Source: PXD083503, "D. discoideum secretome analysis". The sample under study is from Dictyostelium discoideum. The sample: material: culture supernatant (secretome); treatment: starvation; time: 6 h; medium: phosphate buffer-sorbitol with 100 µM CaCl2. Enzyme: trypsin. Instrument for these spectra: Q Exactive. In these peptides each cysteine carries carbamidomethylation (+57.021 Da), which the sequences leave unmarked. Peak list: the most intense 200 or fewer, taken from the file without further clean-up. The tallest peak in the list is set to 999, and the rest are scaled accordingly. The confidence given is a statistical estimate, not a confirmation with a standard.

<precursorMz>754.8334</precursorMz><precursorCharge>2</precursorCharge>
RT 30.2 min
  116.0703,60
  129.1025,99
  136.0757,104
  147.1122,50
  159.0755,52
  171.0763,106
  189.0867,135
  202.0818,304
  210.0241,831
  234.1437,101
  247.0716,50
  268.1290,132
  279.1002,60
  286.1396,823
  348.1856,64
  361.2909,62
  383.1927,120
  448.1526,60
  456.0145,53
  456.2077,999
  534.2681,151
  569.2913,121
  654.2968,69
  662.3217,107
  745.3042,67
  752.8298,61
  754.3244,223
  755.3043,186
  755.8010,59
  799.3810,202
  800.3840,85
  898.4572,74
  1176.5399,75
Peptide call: SNMDYVHQWNSK (prob. 99%)
Chemical formula: C65H93N19O21S
Theoretical neutral mass: 1507.6514 Da
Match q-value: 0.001
From protein: Cysteine proteinase 4 (cprD, P54639)
Protein's organism: Dictyostelium discoideum
Measured neutral mass: 1507.652 Da
Stretches of unproven order: S1-N2
Marked peaks:
m/z 147.1122: y1
m/z 234.1437: y2
m/z 348.1856: y3
m/z 534.2681: y4
m/z 662.3217: y5
m/z 799.3810: y6
m/z 898.4572: y7
m/z 1176.5399: y9
m/z 654.2968: y10^2
m/z 202.0818: b2
m/z 448.1526: b4
m/z 129.1025: y1-18
m/z 136.0757: imm(Y)
m/z 800.3840: y6 M+1